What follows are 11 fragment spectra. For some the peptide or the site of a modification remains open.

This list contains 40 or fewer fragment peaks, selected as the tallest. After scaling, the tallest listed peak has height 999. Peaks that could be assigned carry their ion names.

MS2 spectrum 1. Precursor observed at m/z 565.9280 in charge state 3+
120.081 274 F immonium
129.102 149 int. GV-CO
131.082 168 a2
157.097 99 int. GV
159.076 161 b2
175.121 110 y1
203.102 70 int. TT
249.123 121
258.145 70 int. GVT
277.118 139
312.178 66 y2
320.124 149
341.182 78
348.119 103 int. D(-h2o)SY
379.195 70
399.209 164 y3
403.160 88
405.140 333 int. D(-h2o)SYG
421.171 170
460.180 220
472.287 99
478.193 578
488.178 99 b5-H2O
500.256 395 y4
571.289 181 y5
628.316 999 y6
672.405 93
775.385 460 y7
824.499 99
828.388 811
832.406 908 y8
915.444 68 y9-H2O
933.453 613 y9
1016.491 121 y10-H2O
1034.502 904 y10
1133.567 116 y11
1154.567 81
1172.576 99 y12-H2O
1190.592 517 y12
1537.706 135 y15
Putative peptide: GTD(-h2o)SYGVTTGFGATSHR
Estimated confidence: leaning
Alternative assignments: GTDS(-h2o)YGVTTGFGATSHR, doubtful

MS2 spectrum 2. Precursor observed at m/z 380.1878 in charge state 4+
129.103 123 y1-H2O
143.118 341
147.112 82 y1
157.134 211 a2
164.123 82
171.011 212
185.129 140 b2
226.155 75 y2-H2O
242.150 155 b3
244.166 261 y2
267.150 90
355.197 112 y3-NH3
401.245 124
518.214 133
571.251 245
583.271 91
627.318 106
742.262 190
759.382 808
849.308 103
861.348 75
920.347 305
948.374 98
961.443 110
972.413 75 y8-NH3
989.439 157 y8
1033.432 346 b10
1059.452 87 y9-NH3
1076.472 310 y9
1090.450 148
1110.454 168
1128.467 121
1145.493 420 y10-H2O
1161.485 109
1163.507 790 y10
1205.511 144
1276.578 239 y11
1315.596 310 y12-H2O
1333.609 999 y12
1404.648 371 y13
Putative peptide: LAGISSGFFDLQPK plus a calcium ion in place of two protons (+37.947 Da), site not determined
Estimated confidence: fairly confident
Alternative assignments: none
Source protein: Phenylalanine ammonia-lyase 1 (PAL1, P35510) | Location: 249-262 | Protein's organism: Arabidopsis thaliana

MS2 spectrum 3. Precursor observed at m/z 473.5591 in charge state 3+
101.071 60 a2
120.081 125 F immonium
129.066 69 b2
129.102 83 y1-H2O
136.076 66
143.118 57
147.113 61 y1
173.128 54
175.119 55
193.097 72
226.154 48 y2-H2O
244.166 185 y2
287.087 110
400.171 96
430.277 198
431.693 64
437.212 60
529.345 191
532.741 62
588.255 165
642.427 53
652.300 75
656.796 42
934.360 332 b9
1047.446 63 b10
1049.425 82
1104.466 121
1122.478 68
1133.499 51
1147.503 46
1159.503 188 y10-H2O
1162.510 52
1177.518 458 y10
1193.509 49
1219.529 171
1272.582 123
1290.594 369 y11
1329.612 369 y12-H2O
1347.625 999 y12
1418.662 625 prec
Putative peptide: AGISTGFFDLQPK and a calcium ion in place of two protons (+37.947 Da), position not fixed by the fragments
Estimated confidence: fairly confident
Alternative assignments: none

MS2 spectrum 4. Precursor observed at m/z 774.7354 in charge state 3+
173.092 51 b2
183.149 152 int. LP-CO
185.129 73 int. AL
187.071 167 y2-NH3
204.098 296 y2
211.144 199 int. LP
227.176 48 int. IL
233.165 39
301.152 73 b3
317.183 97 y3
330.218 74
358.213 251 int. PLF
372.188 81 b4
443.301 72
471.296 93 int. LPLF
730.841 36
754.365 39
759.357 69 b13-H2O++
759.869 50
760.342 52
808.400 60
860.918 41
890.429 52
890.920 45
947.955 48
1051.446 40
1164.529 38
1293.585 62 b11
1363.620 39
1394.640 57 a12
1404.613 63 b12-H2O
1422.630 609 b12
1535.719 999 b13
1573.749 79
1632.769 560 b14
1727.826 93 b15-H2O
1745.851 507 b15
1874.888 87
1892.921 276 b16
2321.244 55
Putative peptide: TAQALM(ox)DFNREELPLFILAN
Estimated confidence: fairly confident
Alternative assignments: none
Chemical formula: C104H164N26O32S | Calculated monoisotopic mass: 2321.1726 Da | Cleavage: one end was not made by the enzyme

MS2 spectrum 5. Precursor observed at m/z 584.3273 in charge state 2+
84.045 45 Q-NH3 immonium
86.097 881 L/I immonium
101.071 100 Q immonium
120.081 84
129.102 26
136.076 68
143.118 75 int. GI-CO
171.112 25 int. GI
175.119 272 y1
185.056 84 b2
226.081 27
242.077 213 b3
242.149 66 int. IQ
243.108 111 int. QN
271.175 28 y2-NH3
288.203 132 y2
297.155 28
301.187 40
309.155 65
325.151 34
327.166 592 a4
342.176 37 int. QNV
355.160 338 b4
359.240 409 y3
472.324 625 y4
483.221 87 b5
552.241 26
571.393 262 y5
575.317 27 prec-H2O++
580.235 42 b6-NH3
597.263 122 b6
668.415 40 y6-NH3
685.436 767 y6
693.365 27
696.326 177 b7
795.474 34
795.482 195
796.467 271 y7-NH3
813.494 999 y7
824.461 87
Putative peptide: SN(-nh3)GIQNVLALR
Estimated confidence: leaning
Alternative assignments: none

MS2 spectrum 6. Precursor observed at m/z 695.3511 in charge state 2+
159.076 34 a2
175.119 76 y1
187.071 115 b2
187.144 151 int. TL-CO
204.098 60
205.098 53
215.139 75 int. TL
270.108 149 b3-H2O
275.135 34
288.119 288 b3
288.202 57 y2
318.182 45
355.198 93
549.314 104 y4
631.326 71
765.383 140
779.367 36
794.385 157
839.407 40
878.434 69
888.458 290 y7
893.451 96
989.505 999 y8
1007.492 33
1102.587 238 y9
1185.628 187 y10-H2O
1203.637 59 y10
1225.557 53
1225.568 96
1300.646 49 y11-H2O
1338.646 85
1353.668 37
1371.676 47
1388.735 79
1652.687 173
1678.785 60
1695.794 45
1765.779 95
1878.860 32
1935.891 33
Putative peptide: ADTLTD(-h2o)EINFLR
Estimated confidence: leaning
Alternative assignments: ADTLTDE(-h2o)INFLR, doubtful

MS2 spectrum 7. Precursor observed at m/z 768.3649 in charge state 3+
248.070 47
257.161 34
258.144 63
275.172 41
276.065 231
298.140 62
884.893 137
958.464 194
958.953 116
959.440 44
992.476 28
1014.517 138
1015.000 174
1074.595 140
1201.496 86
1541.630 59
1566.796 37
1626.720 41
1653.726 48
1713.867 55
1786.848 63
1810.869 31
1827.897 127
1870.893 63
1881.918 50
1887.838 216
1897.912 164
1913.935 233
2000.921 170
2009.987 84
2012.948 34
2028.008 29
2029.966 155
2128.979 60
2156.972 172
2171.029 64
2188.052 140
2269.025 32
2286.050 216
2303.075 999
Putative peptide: unknown

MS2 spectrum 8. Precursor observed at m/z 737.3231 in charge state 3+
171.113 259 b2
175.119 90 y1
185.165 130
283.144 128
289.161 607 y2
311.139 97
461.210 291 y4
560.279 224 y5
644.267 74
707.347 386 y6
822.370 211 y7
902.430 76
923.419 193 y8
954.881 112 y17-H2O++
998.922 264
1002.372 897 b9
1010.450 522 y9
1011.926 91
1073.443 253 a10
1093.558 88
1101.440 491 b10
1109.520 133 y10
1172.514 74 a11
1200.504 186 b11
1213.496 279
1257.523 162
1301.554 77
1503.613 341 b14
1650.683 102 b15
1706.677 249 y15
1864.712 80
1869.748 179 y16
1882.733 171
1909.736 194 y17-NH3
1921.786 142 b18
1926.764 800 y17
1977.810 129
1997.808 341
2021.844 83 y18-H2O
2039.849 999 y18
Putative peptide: GILGYTEDDVVSTDFVGDNR with a calcium ion in place of two protons (+37.947 Da) (unlocalised)
Estimated confidence: fairly confident
Alternative assignments: none

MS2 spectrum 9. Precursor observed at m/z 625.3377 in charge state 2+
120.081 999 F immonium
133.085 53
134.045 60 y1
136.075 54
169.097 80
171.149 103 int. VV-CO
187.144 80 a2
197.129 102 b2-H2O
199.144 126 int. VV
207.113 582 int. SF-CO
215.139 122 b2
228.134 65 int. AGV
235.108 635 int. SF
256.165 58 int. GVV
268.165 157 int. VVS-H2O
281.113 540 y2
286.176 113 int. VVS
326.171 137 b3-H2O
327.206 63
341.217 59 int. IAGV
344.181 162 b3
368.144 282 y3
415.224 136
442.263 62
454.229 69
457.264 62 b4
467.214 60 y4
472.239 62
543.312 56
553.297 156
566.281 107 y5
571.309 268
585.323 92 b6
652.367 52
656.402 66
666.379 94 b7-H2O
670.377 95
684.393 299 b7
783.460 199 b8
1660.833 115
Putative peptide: ITEIAGVVVSFD
Estimated confidence: confident
Alternative assignments: none
Chemical formula: C57H92N12O19 | Calculated monoisotopic mass: 1248.6602 Da | Cleavage: one end was not made by the enzyme

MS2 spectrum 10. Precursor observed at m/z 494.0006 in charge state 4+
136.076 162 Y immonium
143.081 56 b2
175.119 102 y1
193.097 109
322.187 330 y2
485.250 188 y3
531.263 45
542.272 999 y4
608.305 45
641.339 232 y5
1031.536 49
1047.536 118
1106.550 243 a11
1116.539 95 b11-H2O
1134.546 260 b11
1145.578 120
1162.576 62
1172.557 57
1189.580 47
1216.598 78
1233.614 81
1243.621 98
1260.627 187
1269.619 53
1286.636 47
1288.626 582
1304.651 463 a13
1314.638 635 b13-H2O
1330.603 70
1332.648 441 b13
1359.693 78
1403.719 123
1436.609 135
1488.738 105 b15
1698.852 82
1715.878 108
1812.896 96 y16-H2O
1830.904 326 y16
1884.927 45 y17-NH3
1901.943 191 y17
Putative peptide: AADQGLVILQSPTVGYFR with a calcium ion in place of two protons (+37.947 Da) (unlocalised)
Estimated confidence: tentative
Alternative assignments: none

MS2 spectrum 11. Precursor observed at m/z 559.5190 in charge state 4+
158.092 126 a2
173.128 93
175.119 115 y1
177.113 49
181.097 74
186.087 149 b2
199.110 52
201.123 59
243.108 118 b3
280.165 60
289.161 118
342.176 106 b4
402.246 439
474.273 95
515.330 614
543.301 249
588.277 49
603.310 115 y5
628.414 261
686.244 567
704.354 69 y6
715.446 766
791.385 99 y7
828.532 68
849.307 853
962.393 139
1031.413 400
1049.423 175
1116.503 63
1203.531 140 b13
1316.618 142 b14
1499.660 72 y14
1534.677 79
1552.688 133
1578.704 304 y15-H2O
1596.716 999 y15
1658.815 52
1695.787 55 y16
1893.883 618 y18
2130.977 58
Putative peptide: NAGVPTVPGSDGLLQSTEEAVR, carrying a calcium ion in place of two protons (+37.947 Da) at an undetermined site
Estimated confidence: fairly confident
Alternative assignments: none

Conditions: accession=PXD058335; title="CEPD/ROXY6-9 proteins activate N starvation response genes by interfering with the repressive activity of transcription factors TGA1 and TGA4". The sample was sourced from Arabidopsis thaliana. Proximity labeling (TurboID) was used to identify proteins near the glutaredoxin-like protein ROXY9/CEPD in Arabidopsis roots, to understand how CEPDs activate nitrogen starvation response genes through TGA1/TGA4 transcription factors. Roots from UBQ10:HA2-TurboID-ROXY9 lines (cepd quadruple mutant background) and a UBQ10:HA2-TurboID control line, grown under full-nutrition or full-to-low nitrogen transfer regimes, were biotin-labeled in 4 independent experiments. Roots labeled with 150 µM biotin for 1 h; streptavidin bead enrichment of biotinylated proteins, SDS-PAGE in-gel trypsin digest, C18 StageTip cleanup; nanoLC-MS/MS on Q Exactive HF, DDA top10 HCD. The protein sample was treated with trypsin for digestion. Measured on Q Exactive HF. Processing: isotope clusters collapsed and converted to charge 1; other peaks left as measured.